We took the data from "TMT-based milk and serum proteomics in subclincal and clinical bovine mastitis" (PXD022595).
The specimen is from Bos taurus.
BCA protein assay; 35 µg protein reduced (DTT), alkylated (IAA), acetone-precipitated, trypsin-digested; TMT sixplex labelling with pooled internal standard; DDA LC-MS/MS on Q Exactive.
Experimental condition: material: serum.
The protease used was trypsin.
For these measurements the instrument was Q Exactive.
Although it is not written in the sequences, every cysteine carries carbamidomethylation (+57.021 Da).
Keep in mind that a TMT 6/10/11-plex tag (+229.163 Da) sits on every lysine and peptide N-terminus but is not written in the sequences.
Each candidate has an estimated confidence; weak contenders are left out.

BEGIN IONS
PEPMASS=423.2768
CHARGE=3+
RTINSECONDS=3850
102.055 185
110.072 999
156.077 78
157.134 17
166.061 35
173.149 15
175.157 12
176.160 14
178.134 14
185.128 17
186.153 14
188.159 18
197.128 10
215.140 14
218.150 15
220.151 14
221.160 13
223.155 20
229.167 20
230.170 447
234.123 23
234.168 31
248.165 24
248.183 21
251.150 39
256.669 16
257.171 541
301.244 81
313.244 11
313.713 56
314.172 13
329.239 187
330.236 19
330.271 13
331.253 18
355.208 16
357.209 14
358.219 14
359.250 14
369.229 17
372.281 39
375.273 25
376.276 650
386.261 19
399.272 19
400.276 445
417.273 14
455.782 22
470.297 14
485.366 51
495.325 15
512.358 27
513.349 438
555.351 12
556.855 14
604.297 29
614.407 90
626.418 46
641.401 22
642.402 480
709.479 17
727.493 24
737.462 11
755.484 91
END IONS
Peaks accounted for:
y1: 376.276
y2^2: 257.171
y3: 626.418
y3^2: 313.713
y6^2: 470.297
b1: 329.239
b2: 400.276
b4: 642.402
b5: 755.484
y1-17: 359.250
y2-18: 495.325
y4-18^2: 369.229
a1: 301.244
a2: 372.281
a3: 485.366
a4: 614.407
a5: 727.493
parent-18^3: 417.273
internal-AL-28: 157.134
internal-AL: 185.128
internal-LH-28: 223.155
internal-LH: 251.150
internal-ALE: 314.172
imm(E): 102.055
imm(H): 110.072
whole tag: 230.170
Peptide matches:
1. VALELHK (prob. 98%)
Theoretical neutral mass: 1266.8066 Da
Share of listed intensity explained: 80%
Bonds covered: 5 of 6
From protein: Sushi domain-containing protein (G3N0S9)
Residues: 168-174
Protein's organism: Bos taurus
Order not fixed by the main ion series: L3-E4